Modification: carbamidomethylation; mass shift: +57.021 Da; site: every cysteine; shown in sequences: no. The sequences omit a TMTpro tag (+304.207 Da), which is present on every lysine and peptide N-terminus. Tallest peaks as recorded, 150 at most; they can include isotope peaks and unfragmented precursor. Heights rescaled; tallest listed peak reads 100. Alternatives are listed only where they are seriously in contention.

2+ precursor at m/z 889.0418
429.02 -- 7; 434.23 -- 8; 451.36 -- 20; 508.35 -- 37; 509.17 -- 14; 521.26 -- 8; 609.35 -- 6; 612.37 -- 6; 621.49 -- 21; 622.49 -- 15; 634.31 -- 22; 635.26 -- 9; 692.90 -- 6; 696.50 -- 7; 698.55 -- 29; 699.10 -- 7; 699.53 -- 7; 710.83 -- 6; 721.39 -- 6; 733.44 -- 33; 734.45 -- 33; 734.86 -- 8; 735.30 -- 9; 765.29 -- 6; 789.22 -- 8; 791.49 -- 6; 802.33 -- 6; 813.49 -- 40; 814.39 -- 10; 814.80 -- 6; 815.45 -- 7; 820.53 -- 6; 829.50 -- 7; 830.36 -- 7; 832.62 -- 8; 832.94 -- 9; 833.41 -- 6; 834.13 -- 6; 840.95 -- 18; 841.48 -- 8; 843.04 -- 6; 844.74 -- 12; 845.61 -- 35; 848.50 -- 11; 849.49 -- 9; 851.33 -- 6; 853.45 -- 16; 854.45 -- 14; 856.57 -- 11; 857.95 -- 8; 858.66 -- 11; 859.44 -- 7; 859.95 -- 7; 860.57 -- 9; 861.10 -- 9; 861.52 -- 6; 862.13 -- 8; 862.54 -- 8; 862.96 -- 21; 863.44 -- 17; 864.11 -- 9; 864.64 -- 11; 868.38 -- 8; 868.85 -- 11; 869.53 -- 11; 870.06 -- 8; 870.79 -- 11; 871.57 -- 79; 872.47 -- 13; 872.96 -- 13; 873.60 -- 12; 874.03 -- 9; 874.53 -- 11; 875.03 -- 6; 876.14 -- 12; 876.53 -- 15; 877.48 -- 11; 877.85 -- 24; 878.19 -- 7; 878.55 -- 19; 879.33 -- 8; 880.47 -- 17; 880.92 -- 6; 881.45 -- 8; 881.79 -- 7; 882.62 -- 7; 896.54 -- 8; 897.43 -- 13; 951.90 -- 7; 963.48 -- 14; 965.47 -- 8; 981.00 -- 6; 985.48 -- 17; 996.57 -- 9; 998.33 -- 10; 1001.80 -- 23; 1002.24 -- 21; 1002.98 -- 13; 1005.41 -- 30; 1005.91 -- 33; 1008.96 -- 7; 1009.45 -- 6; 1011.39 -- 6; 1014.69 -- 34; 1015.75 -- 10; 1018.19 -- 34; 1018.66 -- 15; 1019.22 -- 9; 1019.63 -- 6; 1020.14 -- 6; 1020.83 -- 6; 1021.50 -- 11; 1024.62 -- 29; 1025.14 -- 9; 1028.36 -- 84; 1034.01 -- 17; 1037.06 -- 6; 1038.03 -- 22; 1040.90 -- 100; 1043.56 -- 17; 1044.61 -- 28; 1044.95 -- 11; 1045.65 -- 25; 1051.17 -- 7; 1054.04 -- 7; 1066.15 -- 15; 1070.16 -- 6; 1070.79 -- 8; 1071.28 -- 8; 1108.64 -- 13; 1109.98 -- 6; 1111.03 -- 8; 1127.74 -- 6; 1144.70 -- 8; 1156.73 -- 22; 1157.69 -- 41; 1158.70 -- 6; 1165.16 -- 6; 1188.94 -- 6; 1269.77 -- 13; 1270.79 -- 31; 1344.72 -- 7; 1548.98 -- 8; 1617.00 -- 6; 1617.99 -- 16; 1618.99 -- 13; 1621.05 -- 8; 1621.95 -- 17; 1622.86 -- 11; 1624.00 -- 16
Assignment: ESLVYFLIGK, probability 0.90
Formula: C73[13C]14H139N13[15N]4O21
Precursor mass error: +0.4 ppm
Intensity explained: 13%
Bonds covered: 8 of 9
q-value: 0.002
Source protein: Cell division cycle protein 27 homolog (CDC27, P30260)
Position in protein: 736-745
Organism: Homo sapiens
Precursor neutral mass: 1776.069 Da
Fragment annotation:
m/z 451.36: y1
m/z 508.35: y2
m/z 509.17: y2 13C
m/z 521.26: b2
m/z 621.49: y3
m/z 634.31: b3
m/z 635.26: b3 13C
m/z 733.44: b4
m/z 878.55: b5-H2O
m/z 896.54: b5
m/z 1043.56: b6
m/z 1044.61: y6
m/z 1156.73: b7
m/z 1269.77: b8

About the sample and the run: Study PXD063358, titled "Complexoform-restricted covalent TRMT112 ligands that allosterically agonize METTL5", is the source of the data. The material is from Homo sapiens. Sample conditions: strain: Ramos; material: cells; extract: streptavidin enrichment of probe-labelled proteins (protein-directed ABPP); method: TMT multiplex, MS3, Orbitrap; multiplexed conditions: DMSO or competitors FWG-1A, FWG-1B, FWG-2A, FWG-2B (50 µM, 3 h) followed by alkyne probes FWG-3A, FWG-3B, FWG-4A, FWG-4B (10 µM, 1 h); fraction: 01. Protein digestion was performed with trypsin. Fragmentation by CID. Fragment masses are of low resolution, good to about 0.5 m/z.